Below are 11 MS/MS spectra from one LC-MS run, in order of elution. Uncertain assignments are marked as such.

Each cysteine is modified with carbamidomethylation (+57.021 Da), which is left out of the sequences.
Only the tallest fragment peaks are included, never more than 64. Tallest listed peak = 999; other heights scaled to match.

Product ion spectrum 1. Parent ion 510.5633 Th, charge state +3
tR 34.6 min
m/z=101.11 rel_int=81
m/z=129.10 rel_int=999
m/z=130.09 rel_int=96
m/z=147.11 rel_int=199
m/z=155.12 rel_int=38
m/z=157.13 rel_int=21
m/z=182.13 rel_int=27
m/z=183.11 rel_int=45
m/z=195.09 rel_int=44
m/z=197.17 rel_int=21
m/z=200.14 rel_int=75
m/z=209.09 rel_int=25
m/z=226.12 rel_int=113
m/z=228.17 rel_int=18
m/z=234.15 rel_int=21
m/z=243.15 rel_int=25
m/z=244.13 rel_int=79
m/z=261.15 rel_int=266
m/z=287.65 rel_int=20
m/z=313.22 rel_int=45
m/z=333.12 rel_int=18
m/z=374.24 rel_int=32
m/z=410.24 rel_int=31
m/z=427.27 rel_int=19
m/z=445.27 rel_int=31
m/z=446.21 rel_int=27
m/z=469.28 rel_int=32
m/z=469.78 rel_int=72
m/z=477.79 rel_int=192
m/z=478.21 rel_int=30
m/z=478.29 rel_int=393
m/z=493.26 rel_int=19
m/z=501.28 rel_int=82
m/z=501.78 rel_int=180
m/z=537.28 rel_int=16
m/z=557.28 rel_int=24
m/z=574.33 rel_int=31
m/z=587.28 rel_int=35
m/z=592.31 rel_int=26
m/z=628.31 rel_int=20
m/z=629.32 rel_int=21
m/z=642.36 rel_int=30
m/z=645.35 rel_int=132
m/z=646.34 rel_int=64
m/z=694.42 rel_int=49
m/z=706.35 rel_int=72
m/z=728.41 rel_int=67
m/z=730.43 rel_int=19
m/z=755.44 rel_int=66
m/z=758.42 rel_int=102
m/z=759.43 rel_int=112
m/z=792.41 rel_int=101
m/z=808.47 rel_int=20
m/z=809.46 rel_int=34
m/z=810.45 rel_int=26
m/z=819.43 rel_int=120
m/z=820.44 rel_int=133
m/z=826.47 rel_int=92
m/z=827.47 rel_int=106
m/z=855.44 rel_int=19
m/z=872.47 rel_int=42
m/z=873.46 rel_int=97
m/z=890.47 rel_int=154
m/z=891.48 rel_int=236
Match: no reliable match
Part of the spectrum fits: KALNM(ox)AINK/2 at m/z 509.79, with 147.11 [y(1)]; 200.14 [b(2)]; 261.15 [y(2)]; 313.22 [b(3)]; 374.24 [y(3)]; 427.27 [b(4)]; 445.27 [y(4)]; 592.31 [y(5)]; 706.35 [y(6)]; 758.42 [b(7)]; 819.43 [y(7)]; 890.47 [y(8)]

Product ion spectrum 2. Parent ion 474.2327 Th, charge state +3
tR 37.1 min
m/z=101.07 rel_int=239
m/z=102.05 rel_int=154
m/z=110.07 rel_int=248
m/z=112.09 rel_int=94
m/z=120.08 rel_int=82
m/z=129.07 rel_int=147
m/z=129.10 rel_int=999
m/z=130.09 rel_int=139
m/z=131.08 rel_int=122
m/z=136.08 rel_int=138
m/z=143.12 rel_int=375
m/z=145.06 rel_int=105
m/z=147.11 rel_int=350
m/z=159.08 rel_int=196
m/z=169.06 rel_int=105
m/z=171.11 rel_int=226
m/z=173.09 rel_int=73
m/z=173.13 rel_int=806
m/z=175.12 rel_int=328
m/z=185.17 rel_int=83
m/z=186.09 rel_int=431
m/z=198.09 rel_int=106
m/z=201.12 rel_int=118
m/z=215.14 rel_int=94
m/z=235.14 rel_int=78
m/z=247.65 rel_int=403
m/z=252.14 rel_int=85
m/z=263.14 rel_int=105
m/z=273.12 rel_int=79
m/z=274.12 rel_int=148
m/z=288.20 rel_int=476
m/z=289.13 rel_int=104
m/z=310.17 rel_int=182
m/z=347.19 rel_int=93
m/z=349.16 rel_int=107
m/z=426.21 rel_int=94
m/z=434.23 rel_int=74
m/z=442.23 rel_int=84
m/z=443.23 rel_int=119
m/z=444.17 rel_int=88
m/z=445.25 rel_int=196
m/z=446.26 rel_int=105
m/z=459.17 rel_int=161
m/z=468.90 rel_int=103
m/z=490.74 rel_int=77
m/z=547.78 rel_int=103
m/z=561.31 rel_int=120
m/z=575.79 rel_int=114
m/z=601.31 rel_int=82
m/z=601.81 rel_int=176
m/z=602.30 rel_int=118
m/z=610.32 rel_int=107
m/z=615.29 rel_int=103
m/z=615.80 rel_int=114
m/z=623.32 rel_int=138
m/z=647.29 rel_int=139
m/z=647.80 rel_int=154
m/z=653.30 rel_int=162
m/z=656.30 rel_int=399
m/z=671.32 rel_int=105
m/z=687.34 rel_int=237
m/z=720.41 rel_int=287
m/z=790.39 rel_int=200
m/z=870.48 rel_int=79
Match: no confident match

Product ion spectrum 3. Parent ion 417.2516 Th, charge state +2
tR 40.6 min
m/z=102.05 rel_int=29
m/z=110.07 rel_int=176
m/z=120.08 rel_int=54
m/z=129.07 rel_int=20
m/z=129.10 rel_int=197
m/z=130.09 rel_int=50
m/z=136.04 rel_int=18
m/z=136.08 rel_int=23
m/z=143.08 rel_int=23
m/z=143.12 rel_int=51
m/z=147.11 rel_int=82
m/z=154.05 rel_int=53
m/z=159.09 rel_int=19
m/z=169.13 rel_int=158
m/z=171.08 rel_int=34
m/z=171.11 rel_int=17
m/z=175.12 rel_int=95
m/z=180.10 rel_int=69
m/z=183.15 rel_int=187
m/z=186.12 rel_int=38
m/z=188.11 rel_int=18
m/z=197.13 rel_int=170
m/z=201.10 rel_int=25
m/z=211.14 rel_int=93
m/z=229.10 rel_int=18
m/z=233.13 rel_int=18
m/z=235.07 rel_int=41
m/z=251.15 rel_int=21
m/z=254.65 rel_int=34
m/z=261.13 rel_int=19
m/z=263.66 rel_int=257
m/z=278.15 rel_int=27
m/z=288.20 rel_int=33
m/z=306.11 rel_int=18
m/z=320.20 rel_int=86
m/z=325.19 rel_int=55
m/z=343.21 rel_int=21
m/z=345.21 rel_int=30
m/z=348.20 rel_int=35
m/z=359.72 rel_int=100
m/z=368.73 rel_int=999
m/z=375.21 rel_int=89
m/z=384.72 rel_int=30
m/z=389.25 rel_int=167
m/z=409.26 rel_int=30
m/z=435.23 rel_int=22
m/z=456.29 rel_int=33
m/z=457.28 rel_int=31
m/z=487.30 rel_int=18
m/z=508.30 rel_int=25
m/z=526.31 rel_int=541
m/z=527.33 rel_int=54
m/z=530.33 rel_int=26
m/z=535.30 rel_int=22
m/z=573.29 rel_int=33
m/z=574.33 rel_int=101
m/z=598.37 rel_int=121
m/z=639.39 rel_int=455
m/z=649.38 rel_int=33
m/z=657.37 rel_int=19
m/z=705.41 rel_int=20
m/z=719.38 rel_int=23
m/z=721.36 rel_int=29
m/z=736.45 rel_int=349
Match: PLSFTLR - 0.50 / KGMKTLR - 0.10
The evidence is split between these peptides.
Assignments, assuming the first: 175.12 [y(1)]; 288.20 [y(2)]; 389.25 [y(3)]; 211.14 [b(2)]; 183.15 [a(2)]; 120.08 [immonium F]
Looks chimeric with: SM(ox)AALAPR/2 at m/z 416.72, with 235.07 [b(2)]; 306.11 [b(3)]; 343.21 [y(3)]; 456.29 [y(4)]; 527.33 [y(5)]; 598.37 [y(6)]

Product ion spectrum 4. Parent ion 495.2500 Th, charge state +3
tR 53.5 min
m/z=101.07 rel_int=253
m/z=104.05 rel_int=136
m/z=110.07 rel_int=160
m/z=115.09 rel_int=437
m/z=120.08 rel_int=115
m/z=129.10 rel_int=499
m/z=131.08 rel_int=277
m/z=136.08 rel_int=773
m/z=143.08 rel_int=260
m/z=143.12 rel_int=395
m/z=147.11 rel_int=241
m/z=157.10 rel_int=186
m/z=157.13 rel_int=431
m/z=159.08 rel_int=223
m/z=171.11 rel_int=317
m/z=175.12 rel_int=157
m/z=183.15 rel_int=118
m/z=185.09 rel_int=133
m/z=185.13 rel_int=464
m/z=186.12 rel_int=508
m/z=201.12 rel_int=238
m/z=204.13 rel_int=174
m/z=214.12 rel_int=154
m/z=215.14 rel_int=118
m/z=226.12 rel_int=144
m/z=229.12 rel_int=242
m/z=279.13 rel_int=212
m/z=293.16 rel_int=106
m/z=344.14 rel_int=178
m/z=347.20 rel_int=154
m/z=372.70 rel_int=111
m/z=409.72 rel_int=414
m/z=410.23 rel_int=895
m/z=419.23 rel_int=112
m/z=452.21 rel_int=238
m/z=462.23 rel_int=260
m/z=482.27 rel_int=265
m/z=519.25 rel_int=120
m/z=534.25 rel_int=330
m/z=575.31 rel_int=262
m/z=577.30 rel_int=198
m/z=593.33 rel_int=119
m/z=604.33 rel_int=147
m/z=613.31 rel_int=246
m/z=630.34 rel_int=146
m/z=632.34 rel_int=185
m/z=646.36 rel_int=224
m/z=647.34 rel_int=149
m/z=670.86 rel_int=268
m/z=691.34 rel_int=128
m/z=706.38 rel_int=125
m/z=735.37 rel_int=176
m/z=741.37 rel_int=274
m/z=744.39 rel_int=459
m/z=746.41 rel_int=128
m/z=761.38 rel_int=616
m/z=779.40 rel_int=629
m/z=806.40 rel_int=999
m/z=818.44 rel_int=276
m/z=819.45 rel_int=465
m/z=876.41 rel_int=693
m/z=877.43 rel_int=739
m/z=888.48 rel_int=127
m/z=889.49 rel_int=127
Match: unknown

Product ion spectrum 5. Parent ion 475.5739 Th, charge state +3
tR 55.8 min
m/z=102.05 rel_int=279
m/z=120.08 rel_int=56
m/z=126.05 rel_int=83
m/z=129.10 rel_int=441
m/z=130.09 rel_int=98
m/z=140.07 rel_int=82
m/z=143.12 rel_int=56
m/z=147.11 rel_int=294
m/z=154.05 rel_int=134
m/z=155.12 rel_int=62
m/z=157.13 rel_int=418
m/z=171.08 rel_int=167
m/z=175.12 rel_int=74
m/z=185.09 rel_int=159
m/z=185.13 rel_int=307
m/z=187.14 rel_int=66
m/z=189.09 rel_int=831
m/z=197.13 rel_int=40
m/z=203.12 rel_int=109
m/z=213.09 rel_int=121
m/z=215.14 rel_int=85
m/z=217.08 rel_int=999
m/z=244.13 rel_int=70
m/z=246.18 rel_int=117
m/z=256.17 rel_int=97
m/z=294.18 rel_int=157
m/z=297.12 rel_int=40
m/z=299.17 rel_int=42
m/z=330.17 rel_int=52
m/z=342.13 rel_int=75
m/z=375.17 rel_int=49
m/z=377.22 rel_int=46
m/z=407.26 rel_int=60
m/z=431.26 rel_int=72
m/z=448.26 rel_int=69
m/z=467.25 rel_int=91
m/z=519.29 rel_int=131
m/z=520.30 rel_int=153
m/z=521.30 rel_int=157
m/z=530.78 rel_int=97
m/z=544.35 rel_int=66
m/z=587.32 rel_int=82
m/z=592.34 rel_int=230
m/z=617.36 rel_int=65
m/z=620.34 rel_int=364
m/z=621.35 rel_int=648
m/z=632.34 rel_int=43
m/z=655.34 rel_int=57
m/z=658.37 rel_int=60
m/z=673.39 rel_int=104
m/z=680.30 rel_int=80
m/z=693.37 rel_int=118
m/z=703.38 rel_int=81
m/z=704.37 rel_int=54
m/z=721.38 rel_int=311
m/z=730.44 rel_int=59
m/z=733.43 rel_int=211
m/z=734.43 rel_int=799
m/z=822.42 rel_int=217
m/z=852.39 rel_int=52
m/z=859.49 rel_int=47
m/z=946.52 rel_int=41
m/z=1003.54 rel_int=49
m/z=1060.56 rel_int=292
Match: DHLAGADLNGINSK - 0.55
Assignments: 147.11 [y(1)]; 632.34 [y(6)]; 655.34 [y(13) 2+]; 680.30 [b(7)]; 129.10 [y(1)-H2O]; 130.09 [y(1)-NH3]
Looks chimeric with: SEITAAMVK/2 at m/z 475.25, with 217.08 [b(2)]; 246.18 [y(2)]; 330.17 [b(3)]; 377.22 [y(3)]; 448.26 [y(4)]; 519.29 [y(5)]; 620.34 [y(6)]; 733.43 [y(7)]

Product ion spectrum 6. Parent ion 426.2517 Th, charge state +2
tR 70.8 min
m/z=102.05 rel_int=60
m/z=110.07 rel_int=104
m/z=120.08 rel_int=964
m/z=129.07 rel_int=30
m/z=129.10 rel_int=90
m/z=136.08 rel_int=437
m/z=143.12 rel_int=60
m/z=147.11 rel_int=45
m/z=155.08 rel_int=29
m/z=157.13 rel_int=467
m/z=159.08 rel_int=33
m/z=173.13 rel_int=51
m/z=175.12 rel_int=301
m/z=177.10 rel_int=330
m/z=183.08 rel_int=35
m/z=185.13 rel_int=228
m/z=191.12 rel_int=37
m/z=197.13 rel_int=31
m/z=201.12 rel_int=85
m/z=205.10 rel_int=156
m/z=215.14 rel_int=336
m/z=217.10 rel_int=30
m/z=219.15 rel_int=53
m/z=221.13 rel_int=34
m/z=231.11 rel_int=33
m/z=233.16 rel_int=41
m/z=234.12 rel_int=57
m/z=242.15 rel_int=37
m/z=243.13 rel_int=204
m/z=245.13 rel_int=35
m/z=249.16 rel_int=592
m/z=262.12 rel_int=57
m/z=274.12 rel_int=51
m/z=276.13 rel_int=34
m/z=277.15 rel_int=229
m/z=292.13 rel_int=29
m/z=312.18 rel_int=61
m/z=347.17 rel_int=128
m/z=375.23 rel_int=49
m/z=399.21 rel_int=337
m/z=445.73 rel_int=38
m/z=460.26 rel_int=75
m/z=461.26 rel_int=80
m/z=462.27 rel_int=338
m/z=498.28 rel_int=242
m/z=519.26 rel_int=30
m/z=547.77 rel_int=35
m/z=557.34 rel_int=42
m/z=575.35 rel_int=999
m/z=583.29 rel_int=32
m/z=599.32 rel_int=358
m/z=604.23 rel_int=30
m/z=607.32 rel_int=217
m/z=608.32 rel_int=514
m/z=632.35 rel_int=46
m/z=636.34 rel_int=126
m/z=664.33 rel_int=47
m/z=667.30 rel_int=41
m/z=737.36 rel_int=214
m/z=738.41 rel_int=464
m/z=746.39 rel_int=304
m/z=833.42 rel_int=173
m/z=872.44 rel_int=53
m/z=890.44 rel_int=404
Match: IYLSLSR - 0.90
Assignments: 175.12 [y(1)]; 375.23 [y(3)]; 462.27 [y(4)]; 575.35 [y(5)]; 738.41 [y(6)]; 277.15 [b(2)]; 245.13 [y(2)-NH3]; 557.34 [y(5)-H2O]; 249.16 [a(2)]; 136.08 [immonium Y]
Looks chimeric with: LAGFGSFTVSHR/3 at m/z 426.89, with 185.13 [b(2)]; 242.15 [b(3)]; 312.18 [y(2)]; 399.21 [y(3)]; 498.28 [y(4)]; 599.32 [y(5)]; 746.39 [y(6)]; 833.42 [y(7)]; 890.44 [y(8)]

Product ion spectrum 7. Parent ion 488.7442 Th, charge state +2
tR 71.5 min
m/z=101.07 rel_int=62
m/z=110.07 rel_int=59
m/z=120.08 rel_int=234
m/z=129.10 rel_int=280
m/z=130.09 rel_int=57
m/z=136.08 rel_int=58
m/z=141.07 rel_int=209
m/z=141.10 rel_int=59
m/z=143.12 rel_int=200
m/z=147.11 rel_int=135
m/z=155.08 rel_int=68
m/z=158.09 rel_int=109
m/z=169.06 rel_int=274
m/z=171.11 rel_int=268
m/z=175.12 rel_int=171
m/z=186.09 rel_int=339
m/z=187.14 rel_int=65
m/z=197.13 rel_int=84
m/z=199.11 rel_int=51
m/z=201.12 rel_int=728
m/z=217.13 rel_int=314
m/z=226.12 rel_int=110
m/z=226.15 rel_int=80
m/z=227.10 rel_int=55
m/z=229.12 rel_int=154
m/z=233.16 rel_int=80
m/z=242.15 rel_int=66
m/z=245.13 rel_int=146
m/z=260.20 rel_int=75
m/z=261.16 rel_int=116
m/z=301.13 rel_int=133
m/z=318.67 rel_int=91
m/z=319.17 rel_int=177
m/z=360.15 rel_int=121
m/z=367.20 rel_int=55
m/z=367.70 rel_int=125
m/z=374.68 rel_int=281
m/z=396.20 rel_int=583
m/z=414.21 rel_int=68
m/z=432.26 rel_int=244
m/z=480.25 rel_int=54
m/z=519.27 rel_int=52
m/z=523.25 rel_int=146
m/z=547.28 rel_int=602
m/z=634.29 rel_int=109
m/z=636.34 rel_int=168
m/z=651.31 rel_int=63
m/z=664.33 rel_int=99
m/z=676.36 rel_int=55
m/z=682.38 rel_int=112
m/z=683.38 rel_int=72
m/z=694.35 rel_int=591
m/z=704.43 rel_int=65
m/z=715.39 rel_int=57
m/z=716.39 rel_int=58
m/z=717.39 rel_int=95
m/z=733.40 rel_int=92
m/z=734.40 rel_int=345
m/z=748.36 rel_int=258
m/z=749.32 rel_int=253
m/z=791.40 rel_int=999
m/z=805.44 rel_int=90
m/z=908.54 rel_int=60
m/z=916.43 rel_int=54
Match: ANPFDLSGR - 0.95
Assignments: 175.12 [y(1)]; 319.17 [y(3)]; 432.26 [y(4)]; 547.28 [y(5)]; 694.35 [y(6)]; 791.40 [y(7)]; 396.20 [y(7) 2+]; 186.09 [b(2)]; 169.06 [b(2)-NH3]; 158.09 [a(2)]; 360.15 [int(PFD)]; 120.08 [immonium F]

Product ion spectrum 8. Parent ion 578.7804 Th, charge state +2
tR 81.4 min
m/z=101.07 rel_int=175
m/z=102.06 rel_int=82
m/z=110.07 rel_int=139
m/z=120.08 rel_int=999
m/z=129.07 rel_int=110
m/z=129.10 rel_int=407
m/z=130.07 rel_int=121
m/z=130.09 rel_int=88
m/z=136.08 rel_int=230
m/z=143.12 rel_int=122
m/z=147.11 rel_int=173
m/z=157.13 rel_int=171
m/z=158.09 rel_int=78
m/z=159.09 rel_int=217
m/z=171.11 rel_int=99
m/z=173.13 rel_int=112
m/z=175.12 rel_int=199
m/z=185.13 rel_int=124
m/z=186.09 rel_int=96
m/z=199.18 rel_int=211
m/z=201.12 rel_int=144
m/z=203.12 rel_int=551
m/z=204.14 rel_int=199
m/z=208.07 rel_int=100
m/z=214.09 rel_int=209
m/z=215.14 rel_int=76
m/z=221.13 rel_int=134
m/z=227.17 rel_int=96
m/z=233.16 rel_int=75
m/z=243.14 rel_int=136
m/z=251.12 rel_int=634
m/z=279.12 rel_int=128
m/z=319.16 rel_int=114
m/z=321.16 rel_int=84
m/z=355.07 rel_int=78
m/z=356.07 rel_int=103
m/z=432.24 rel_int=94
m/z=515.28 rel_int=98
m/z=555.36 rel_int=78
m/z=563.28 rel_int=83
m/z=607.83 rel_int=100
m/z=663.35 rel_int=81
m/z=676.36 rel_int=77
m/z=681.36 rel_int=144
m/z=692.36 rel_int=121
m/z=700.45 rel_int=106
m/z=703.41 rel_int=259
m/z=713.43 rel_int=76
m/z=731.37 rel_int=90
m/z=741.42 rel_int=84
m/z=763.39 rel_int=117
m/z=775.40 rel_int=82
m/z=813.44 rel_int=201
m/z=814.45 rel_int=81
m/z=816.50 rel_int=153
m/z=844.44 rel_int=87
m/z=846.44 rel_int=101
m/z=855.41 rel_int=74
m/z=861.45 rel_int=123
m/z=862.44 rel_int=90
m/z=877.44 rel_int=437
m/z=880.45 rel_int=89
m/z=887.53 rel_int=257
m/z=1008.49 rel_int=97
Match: no confident match

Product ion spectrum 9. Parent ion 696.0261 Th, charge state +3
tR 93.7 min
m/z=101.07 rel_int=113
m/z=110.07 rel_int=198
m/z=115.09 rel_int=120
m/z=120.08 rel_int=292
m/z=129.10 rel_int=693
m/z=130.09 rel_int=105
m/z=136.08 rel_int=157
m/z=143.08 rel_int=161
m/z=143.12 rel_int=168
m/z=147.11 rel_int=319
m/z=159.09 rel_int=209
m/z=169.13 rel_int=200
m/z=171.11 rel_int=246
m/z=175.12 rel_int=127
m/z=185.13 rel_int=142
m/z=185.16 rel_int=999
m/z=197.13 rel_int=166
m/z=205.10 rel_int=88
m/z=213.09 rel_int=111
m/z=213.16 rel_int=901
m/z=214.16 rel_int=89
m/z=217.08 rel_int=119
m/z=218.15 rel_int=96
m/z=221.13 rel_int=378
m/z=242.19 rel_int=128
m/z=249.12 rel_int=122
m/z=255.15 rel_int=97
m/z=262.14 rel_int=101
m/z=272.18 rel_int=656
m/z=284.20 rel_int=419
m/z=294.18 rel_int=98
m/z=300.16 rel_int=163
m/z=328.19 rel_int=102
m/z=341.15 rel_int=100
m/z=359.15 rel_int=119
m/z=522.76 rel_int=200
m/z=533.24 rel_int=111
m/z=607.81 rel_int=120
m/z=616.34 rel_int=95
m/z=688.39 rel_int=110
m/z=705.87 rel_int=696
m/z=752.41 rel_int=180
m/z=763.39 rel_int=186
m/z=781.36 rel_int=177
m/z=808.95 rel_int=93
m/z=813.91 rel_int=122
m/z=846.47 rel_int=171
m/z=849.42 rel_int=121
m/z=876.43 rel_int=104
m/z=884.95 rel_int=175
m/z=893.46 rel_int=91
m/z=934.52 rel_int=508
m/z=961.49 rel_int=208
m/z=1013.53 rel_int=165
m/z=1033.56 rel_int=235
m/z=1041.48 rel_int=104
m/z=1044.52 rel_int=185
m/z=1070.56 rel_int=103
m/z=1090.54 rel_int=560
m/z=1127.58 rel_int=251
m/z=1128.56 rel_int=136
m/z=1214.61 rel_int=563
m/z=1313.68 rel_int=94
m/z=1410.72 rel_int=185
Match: no peptide assigned

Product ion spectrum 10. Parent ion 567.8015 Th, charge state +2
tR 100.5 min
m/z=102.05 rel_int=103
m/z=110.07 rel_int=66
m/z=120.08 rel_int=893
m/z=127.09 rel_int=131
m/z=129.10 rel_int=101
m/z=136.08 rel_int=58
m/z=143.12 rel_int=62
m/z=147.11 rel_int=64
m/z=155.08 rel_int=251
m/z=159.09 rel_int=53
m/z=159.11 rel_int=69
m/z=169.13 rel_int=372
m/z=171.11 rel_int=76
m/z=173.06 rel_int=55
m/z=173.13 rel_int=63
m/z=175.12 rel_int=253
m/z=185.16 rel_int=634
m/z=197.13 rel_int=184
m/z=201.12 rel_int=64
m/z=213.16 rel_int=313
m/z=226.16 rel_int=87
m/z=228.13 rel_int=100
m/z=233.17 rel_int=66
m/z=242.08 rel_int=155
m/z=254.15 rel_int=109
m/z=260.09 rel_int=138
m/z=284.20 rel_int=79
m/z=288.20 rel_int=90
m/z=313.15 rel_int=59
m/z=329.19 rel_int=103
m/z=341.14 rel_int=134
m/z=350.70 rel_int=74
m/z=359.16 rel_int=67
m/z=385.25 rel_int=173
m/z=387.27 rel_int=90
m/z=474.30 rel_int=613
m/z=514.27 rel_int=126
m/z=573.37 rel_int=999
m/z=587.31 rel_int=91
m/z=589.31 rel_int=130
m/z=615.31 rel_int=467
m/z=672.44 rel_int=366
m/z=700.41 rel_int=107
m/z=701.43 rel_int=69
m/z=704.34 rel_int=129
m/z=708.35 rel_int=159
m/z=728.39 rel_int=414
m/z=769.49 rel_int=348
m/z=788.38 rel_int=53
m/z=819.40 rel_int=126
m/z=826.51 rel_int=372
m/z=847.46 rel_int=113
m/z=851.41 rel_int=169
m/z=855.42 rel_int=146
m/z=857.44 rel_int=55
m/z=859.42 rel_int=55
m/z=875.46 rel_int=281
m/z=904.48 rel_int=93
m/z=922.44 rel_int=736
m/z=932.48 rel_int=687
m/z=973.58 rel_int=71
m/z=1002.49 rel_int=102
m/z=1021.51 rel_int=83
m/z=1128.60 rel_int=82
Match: IVAFDWEVR - 0.95
Assignments: 175.12 [y(1)]; 589.31 [y(4)]; 704.34 [y(5)]; 851.41 [y(6)]; 922.44 [y(7)]; 1021.51 [y(8)]; 213.16 [b(2)]; 284.20 [b(3)]; 185.16 [a(2)]; 102.05 [immonium E]; 120.08 [immonium F]; 159.09 [immonium W]
Looks chimeric with: ISREEIFGPVVSVIR/3 at m/z 567.66, with 201.12 [b(2)]; 288.20 [y(2)]; 387.27 [y(3)]; 474.30 [y(4)]; 573.37 [y(5)]; 615.31 [b(5)]; 672.44 [y(6)]; 728.39 [b(6)]; 769.49 [y(7)]; 826.51 [y(8)]; 875.46 [b(7)]; 932.48 [b(8)]; 973.58 [y(9)]; 1128.60 [b(10)]

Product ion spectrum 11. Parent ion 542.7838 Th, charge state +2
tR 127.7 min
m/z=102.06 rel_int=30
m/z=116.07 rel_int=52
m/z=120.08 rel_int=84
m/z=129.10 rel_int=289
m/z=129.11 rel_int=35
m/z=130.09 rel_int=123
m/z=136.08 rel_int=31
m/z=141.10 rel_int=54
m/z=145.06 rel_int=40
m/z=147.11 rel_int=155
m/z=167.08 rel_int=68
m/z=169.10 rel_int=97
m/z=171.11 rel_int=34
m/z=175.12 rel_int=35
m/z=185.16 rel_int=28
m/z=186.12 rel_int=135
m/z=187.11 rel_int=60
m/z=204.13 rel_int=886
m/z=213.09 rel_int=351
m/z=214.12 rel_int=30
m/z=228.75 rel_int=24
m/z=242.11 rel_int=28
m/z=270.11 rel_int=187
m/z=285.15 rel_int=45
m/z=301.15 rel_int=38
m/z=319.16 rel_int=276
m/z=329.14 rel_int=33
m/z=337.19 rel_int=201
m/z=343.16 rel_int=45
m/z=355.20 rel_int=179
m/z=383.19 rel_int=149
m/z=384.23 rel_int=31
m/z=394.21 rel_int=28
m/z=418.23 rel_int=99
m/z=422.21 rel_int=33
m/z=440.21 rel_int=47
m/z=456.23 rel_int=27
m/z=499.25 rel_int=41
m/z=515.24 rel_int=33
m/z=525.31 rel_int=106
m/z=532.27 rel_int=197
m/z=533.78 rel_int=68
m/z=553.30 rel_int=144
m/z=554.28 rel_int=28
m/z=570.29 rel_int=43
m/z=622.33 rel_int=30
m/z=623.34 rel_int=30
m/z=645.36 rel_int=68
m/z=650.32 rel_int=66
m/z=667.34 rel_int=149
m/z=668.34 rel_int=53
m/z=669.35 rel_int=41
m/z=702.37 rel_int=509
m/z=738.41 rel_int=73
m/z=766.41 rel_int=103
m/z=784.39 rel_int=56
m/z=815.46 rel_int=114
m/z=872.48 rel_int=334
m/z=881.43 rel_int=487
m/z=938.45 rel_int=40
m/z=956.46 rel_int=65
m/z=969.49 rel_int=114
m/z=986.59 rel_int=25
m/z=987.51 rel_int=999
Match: none found

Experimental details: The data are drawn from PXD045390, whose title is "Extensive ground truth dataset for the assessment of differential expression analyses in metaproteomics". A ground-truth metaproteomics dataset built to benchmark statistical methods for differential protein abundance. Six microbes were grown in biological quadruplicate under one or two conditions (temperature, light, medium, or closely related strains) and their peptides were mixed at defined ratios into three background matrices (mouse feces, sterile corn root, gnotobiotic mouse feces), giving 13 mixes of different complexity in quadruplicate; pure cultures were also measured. The proteins underwent trypsin digestion. Setup: Orbitrap Exploris 480, HCD.